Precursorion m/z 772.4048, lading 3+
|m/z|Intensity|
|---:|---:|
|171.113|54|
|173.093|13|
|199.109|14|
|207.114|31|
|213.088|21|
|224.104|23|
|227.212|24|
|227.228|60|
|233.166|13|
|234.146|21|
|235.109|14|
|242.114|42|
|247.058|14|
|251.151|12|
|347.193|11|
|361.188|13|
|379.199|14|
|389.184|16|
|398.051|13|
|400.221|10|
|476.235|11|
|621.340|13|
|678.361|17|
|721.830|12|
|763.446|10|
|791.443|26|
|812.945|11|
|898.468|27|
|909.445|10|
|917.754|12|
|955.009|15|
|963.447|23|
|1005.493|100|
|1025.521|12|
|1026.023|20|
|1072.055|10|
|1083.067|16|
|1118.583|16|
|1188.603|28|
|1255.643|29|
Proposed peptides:
1. ATSFIGN[Deamidated]GVVIHLPGLFDEAEK | 0.60
2. something unlisted | 0.40
Assigned peaks:
ion	m/z
y9	1005.493
b3-H2O	242.114
y11	1255.643
y17^2	898.468
y10	1118.583
b4-H2O	389.184
y18^2	955.009
b2	173.093
y4	476.235
y3	347.193
y20^2	1072.055

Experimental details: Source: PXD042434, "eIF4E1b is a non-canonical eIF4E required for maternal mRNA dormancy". The sample was taken from Danio rerio. Digestion enzyme: trypsin. MS2 fragmentation method: HCD.